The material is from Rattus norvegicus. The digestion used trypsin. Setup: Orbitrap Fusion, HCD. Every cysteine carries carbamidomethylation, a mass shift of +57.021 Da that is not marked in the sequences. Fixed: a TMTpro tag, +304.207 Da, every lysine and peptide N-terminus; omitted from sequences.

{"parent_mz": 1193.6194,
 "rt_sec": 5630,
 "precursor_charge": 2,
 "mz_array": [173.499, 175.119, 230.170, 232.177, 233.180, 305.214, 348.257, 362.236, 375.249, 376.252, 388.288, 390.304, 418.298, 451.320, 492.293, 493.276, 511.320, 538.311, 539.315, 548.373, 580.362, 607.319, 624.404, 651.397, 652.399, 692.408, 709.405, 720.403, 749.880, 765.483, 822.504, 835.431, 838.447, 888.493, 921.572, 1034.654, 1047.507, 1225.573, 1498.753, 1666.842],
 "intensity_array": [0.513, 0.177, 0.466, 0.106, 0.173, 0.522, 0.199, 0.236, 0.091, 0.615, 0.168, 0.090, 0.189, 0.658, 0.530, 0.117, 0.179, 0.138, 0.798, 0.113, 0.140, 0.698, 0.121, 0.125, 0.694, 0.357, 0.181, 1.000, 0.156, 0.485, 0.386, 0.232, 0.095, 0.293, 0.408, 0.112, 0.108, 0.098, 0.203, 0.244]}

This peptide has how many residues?
Peptide length = 20 residues.

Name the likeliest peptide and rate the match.
1) GMNLPAPPGVTPDDLDAFVR: secure, 99%

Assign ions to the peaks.
y1 at 175.12; y4 at 492.29; y7 at 835.43; y9 at 1047.51; y14 at 1498.75; y14^2 at 749.88; b1 at 362.24; b2 at 493.28; b3 at 607.32; b4 at 720.40; b6 at 888.49; b14 at 1666.84; a4 at 692.41; cleaved tag at 305.21
Probably mixed in: AYILGVLQEEEEEEK, 2+, precursor 1194.14. Ions: y1 at 451.32; b2 at 539.32; y2 at 580.36; b3 at 652.40; y3 at 709.41; b4 at 765.48; b5 at 822.50; y4 at 838.45; b6 at 921.57; b7 at 1034.65; y7 at 1225.57